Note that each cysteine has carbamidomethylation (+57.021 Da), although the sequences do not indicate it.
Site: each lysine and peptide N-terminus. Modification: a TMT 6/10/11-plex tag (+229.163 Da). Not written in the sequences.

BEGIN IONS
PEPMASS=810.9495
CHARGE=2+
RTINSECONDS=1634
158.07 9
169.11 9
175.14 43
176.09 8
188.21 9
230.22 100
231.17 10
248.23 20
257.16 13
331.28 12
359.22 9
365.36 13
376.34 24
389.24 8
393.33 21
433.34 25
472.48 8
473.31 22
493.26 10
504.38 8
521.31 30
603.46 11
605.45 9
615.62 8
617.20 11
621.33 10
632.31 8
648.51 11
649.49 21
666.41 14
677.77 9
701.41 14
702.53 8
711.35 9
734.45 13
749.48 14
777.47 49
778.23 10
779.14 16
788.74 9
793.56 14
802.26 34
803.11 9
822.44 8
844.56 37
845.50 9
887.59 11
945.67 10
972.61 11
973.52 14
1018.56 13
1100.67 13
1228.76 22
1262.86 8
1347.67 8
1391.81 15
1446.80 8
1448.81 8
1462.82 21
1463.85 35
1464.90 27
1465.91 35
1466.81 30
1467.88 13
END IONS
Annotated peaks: y1 175.14, y6 648.51, y8 844.56, y9 972.61, y10 1100.67, y11 1228.76, b1 393.33, b2 521.31, b3 649.49, b4 777.47, b6 973.52, b10 1347.67, b11 1446.80, y1-NH3 158.07, y2-NH3 257.16, b2-NH3 504.38, b3-NH3 632.31, a2 493.26, a3 621.33, a4 749.48, a1 or y7-H2O(2+) 365.36, precursor-H2O(2+) 802.26, y8+i 845.50
Leading candidate: YQQQPVSTSVVR - 0.99
Mods: only the fixed ones
Formula: C68[13C]4H118N19[15N]O22
Calculated mass: 1619.8834 Da
Precursor error: +0.6 ppm
Share of listed intensity explained: 39%
Cleavages seen: 7 of 11
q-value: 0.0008
Protein's organism: Homo sapiens
Cleavage: one end was not made by the enzyme
Stretches of unproven order: P5-V6, S7-V10

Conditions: The origin of the sample is Homo sapiens. Proteolytic enzyme: trypsin. Spectra were recorded on Orbitrap Fusion using HCD fragmentation. MS2 resolution: low (0.5 m/z tolerance).